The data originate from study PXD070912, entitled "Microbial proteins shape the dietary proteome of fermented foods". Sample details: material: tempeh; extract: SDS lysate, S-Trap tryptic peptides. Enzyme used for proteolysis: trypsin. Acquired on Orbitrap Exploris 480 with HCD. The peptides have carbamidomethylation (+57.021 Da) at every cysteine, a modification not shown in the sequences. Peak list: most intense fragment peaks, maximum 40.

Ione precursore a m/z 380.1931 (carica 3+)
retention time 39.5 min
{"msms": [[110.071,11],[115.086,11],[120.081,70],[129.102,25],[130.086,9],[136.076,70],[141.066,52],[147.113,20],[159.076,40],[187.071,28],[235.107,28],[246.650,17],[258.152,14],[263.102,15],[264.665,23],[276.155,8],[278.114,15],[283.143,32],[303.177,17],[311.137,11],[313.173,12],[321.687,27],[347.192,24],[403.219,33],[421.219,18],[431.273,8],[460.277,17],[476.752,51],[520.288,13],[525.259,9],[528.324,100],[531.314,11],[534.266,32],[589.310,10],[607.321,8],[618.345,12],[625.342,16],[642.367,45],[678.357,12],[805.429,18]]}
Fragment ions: immonium F = 120.081; immonium Y = 136.076; a2 = 159.076; b2 = 187.071; int(DF-CO) = 235.107; int(DF) = 263.102; y5 2+ = 264.665; int(YN) = 278.114; int(FY-CO) = 283.143; y3 = 303.177; int(FY) = 311.137; y6-NH3 2+ = 313.173; y6 2+ = 321.687; y7 2+ = 403.219; y4 = 431.273; y8 2+ = 476.752; y9-H2O 2+ = 525.259; y5 = 528.324; y9 2+ = 534.266; y6-NH3 = 625.342; y6 = 642.367; y7 = 805.429
Rank 1: ADFYNPKAGR
Assignment confidence: confident, 99%
Formula: C51H75N15O15
Monoisotopic mass: 1137.5567 Da
Precursor mass error: +0.7 ppm
Intensity explained: 71%
Backbone bonds with an ion: 7 of 9
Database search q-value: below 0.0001
Observed mass: 1137.557 Da
Order taken from the database: A8-R10